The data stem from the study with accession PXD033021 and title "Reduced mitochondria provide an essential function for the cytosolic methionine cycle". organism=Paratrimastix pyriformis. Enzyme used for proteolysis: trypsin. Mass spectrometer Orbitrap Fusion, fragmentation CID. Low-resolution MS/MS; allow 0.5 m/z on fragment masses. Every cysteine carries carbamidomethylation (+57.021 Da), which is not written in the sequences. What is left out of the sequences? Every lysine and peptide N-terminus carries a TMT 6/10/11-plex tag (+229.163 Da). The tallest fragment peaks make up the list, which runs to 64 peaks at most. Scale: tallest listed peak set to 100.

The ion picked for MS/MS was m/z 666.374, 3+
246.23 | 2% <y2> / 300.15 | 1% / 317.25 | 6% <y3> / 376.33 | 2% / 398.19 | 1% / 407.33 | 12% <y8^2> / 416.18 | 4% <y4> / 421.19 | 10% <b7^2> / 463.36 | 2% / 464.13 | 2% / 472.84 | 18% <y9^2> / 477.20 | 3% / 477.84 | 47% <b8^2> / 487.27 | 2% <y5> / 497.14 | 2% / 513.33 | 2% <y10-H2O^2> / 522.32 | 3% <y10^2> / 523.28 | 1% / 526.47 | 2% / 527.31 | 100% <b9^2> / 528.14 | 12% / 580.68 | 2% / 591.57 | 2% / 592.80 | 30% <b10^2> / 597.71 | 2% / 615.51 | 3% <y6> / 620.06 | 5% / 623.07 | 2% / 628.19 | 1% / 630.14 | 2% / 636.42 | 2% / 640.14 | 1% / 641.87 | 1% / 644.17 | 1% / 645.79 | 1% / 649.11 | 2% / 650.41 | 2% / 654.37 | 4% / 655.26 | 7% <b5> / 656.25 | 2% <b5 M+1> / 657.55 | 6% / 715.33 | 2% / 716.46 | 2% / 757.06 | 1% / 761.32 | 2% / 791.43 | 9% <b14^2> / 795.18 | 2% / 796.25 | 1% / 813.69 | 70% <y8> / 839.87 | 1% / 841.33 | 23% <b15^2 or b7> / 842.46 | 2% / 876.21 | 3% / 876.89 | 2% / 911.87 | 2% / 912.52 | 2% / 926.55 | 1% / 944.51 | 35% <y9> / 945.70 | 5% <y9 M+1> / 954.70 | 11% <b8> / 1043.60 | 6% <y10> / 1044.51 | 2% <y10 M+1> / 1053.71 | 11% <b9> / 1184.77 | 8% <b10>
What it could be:
  ASGPIGELVMPTQAVAAR (99%)
Mods: only the fixed ones; Elemental formula: C84[13C]4H150N23[15N]O26S; Monoisotopic mass: 1996.0978 Da; Intensity explained: 83%; Cleavages seen: 10 of 17; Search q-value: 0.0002; From protein: Uncharacterized protein (PAPYR_1817, A0ABQ8UVW0); Location: 120-137; Species: Paratrimastix pyriformis; Stretches of unproven order: A1-I5, G6-E7, P11-T12, A17-R18